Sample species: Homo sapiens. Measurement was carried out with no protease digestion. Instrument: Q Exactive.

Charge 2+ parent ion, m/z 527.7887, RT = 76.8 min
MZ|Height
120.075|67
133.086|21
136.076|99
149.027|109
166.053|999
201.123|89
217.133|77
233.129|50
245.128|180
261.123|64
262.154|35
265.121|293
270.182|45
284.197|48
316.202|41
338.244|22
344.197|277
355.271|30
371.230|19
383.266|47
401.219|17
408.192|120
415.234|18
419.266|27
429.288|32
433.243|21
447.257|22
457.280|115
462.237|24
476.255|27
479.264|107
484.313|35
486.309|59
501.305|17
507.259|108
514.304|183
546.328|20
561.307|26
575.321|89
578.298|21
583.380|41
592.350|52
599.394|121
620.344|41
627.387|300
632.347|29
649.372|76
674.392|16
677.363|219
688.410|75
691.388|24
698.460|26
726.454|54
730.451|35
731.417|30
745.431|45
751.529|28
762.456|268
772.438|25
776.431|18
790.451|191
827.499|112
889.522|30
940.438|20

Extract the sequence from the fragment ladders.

Taking the precursor at m/z 527.7887 with its charge of 2+, we get a neutral mass of 1053.563 Da.

In the b series, reading runs from the N-terminus and begins at a proton (1.007):
b2 261.123: +260.116 = a mass that would fit L/I + M(+15.99), or P + Y
b3 408.192: +147.069 = F
b4 507.259: +99.067 = V
b5 620.344: +113.085 = L/I
b6 677.363: +57.019 = G
b7 790.451: +113.088 = L/I
b8 889.522: +99.071 = V
Step from the last b ion to MH+ less water: 147.04 = M(+15.99)

These steps get as far as [gap 260.116]FVLGLVM[+15.9949], leaving the gaps open. L = Leu or Ile.

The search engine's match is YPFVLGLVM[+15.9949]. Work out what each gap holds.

- YP: calculated 260.116, observed 260.116
Whole peptide: calculated 1053.557 Da, measured 1053.563.

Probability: 0.99
Ions assigned: 136.076 [immonium Y]; 166.053 [y1]; 201.123 [y2-CH4SO]; 217.133 [int(PF-CO)]; 233.129 [a2]; 245.128 [int(PF)]; 261.123 [b2]; 265.121 [y2]; 270.182 [int(VLG)]; 284.197 [int(LGL)]; 344.197 [int(PFV)]; 371.230 [y4-CH4SO]; 383.266 [int(VLGL)]; 408.192 [b3]; 457.280 [int(PFVL)]; 479.264 [a4]; 484.313 [y5-CH4SO]; 507.259 [b4]; 514.304 [int(PFVLG)]; 583.380 [y6-CH4SO]; 592.350 [a5]; 620.344 [b5]; 627.387 [int(PFVLGL)]; 649.372 [a6]; 677.363 [b6]; 730.451 [y7-CH4SO]; 762.456 [a7]; 772.438 [b7-H2O]; 790.451 [b7]; 827.499 [y8-CH4SO]; 889.522 [b8]